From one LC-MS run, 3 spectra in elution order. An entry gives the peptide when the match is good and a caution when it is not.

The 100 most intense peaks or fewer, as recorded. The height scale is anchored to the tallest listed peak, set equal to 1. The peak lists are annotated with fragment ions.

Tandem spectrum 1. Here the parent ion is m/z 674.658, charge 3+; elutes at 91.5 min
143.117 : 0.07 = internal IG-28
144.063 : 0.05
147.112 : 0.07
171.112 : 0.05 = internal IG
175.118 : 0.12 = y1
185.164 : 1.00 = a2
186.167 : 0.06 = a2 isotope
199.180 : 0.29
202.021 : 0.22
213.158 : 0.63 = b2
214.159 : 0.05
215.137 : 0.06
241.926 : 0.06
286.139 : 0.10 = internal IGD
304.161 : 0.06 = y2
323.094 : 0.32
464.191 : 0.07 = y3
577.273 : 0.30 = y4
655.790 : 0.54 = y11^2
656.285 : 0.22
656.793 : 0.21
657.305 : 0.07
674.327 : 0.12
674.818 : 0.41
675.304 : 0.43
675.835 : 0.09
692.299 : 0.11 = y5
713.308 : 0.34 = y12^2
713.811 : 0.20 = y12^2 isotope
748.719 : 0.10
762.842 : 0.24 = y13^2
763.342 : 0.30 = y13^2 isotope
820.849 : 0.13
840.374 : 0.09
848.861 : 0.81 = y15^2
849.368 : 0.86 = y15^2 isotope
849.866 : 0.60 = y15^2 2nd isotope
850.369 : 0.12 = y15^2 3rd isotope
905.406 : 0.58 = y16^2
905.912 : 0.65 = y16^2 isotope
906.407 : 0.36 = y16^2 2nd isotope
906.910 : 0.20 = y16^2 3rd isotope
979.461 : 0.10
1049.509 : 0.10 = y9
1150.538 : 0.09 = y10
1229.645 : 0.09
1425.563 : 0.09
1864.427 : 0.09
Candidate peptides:
1) VLIGDVDC(+57.02)TASGK(+14.02)DLC(+57.02)ER (favoured)
2) VLIGDVDC(+57.02)TASGKD(+14.02)LC(+57.02)ER (outside chance)
Measured neutral mass: 2020.952 Da

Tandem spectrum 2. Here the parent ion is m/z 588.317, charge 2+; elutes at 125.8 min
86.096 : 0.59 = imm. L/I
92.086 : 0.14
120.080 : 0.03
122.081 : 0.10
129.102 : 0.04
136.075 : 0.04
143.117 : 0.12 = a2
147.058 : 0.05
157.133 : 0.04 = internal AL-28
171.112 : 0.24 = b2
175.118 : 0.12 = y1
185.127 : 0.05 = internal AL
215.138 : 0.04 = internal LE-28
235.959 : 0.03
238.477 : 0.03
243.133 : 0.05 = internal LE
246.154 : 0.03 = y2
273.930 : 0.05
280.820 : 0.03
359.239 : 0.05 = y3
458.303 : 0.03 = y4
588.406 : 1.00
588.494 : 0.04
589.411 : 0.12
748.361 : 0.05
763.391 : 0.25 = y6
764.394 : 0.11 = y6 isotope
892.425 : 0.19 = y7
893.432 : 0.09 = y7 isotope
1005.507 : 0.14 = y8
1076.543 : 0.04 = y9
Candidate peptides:
1) VALEC(+71.04)MVLAR (favoured)
Measured neutral mass: 1174.619 Da

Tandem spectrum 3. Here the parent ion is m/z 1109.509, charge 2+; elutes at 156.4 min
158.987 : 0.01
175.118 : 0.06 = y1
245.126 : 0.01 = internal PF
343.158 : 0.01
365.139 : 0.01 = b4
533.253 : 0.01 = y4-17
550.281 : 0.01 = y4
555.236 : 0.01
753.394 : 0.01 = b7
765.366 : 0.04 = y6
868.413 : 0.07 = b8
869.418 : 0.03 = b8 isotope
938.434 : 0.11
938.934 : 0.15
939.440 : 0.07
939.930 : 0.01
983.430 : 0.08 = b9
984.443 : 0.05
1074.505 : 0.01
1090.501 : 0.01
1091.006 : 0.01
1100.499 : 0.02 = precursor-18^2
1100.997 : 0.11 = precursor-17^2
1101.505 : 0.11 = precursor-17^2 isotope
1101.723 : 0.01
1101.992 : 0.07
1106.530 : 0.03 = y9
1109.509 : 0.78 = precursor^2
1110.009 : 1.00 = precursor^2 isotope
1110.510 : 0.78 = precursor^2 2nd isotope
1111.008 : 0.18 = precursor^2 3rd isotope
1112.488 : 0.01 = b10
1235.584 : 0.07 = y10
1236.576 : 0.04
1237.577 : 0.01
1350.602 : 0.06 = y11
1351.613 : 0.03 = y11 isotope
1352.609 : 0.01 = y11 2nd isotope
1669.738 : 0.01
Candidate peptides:
1) GGLDFLKDDENINSQPFMR with a sodium ion in place of a proton (+21.982 Da); the site is not settled (uncertain)
Measured neutral mass: 2217.003 Da

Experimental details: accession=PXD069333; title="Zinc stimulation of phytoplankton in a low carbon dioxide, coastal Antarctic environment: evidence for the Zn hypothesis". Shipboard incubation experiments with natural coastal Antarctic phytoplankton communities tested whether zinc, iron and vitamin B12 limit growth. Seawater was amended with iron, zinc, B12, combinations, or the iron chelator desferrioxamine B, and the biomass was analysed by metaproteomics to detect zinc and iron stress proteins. Recorded for this sample: organism: marine phytoplankton community (marine metagenome); material: seawater particulate biomass on GFF filter; setting: coastal Antarctic surface ocean, shipboard incubation; treatment: iron + zinc. Enzyme used for proteolysis: trypsin. The peptides were measured on Orbitrap Fusion.